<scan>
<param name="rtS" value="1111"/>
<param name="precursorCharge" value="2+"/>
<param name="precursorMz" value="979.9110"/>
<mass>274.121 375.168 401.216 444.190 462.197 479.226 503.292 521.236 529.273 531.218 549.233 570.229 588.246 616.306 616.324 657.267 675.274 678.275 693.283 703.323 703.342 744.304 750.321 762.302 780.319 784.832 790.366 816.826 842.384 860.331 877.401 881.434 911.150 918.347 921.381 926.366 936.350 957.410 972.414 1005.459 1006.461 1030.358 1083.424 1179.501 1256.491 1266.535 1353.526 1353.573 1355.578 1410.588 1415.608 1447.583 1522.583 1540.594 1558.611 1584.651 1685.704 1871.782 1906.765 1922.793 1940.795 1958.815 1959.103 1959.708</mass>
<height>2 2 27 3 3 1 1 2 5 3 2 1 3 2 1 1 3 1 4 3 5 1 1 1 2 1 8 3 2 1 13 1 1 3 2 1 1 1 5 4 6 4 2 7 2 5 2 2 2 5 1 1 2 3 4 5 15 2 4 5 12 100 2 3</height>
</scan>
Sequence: SWTSSGSSC[Propionamide]QSSSSQPER [99%]
Mods: propionamide on C9
Calculated monoisotopic mass: 1957.8072 Da
Precursor error: +0.1 ppm
Share of listed intensity explained: 76%
Protein match: Microtubule-associated serine/threonine-protein kinase 3 (MAST3, O60307)
Protein positions: 754-771
Observed mass: 1957.807 Da
Peak labels: 1958.815: precursor | 401.216: y3 | 1685.704: y16 | 877.401: y8 | 790.366: y7 | 1179.501: y10 | 1584.651: y15 | 1410.588: y13 | 529.273: y4 | 703.342: y6 | 1266.535: y11 | 1558.611: b15 | 693.283: b7 | 1005.459: y9 | 444.190: b4-H2O | 675.274: b7-H2O | 588.246: b6-H2O | 531.218: b5-H2O | 1540.594: b15-H2O | 462.197: b4 | 521.236: a5 | 274.121: b2 | 1871.782: y17 | 1256.491: b12 | 549.233: b5 | 616.306: y5 | 375.168: b3 | 1353.573: y12 | 780.319: b8 | 762.302: b8-H2O | 936.350: b9-H2O

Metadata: The sample under study is from Homo sapiens. Experimental condition: material: cerebral cortex; clinical group: Alzheimer disease; extract: sarkosyl-insoluble fraction. Proteolysis was carried out with trypsin. Run on timsTOF Pro.